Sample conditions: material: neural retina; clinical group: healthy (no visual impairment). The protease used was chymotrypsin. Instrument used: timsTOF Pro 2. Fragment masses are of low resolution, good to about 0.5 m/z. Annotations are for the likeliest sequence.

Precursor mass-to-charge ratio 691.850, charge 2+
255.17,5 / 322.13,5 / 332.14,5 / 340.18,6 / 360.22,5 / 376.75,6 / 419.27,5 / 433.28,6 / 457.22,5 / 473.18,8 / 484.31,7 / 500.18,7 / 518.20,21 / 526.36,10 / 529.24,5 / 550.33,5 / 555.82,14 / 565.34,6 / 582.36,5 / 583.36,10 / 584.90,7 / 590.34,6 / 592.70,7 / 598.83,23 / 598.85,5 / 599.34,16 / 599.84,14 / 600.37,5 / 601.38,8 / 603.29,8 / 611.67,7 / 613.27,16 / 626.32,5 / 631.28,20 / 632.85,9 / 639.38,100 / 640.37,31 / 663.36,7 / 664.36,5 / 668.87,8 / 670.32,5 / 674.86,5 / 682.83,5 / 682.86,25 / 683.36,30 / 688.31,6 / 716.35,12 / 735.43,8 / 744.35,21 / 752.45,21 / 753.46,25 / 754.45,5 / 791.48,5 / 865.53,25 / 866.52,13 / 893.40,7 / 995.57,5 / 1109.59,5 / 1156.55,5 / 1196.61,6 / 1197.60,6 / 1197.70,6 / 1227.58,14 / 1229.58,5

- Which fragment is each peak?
  y7++ = 376.75, y8++ = 433.28, b5-H2O = 500.18, b5 = 518.20, y5-NH3 = 565.34, y5 = 582.36, y11++ = 598.83, a6 = 603.29, b6-H2O = 613.27, b6 = 631.28, y6 = 639.38, y6 iso1 = 640.37, y12++ = 663.36, precursor-H2O++ = 682.86, a7 = 716.35, y7-NH3 = 735.43, b7 = 744.35, y7 = 752.45, y8 = 865.53, y8 iso1 = 866.52, y10 = 1109.59, b11 = 1156.55, y11 = 1196.61, y11 iso1 = 1197.60, b12 = 1227.58

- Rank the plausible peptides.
  GESDELIGQKVAH
Match probability: 99%
Next best: n/a

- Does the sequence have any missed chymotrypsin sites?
  1 (after L6).

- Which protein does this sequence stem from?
  Triosephosphate isomerase (TPI1, P60174), residues 104 to 116.

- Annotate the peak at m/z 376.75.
  The peak at m/z 376.75 is the ion y7++, which here means the last 7 residues (IGQKVAH), charge 2+.